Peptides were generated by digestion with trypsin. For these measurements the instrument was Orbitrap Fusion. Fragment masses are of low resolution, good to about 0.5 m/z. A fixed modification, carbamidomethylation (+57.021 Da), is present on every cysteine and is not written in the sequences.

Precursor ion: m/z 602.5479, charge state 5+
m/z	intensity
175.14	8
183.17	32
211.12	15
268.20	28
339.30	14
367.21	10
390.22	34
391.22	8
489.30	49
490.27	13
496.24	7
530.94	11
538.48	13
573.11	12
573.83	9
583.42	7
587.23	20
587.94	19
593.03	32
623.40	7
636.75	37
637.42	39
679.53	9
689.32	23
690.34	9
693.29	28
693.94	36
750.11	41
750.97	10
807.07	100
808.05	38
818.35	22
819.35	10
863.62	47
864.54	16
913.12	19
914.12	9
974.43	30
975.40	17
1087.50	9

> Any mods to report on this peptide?
No, nothing to report.

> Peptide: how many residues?
It has 27 residues.

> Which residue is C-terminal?
Arginine, written R.

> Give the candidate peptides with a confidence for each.
KGLVIDHCHLVILNIVPLGVESLVTNR 99%

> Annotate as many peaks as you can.
* 175.14 = y1
* 390.22 = y3
* 391.22 = y3+i
* 489.30 = y4
* 490.27 = y4+i
* 530.94 = b9^2
* 538.48 = b14^3
* 587.23 = b10^2
* 593.03 = y11^2
* 636.75 = b11^2
* 689.32 = y6
* 690.34 = y6+i
* 693.29 = b12^2
* 750.11 = b13^2
* 807.07 = b14^2
* 818.35 = y7
* 819.35 = y7+i
* 863.62 = b15^2
* 913.12 = b16^2
* 974.43 = y9
* 975.40 = y9+i
* 1087.50 = y10

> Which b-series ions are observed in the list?
b9, b10, b11, b12, b13, b14, b15 and b16.

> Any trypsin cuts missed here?
The chain stayed uncut after K1, which makes 1.

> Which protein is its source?
Protein asunder (Asun, Q9VEX5, Drosophila melanogaster), residues 207 to 233.

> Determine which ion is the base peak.
Peak m/z 807.07 -> b14^2: the first 14 residues (KGLVIDHCHLVILN), charge 2+.